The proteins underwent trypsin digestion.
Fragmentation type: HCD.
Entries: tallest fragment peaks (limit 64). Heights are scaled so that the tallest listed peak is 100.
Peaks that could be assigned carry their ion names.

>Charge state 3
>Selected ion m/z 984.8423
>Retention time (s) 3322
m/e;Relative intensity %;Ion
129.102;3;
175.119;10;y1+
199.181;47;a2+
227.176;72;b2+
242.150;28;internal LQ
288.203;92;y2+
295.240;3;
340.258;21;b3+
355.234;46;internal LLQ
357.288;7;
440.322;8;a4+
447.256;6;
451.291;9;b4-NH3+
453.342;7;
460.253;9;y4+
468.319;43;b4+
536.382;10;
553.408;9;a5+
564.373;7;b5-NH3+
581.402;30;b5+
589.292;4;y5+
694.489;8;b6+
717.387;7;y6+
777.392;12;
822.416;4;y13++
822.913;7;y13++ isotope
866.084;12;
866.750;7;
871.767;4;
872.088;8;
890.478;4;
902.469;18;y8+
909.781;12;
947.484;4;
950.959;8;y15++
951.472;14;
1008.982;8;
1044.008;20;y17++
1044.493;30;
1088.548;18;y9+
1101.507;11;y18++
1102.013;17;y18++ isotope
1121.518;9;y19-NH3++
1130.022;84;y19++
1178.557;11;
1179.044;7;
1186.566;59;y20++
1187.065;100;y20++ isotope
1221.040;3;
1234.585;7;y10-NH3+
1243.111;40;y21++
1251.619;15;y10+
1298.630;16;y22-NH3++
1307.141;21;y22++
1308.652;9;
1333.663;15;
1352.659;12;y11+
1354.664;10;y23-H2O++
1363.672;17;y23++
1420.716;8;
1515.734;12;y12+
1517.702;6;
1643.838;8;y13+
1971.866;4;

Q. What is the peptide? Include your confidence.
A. ILLQLLGDADQEKYTYWGQKEGDLR
Match confidence: confident

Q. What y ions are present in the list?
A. y1, y2, y4, y5, y6, y8, y9, y10, y11, y12, y13, y15, y17, y18, y19, y20, y21, y22 and y23.

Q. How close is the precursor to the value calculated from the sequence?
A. From the calculated m/z, 984.8416, an error of +0.7 ppm follows.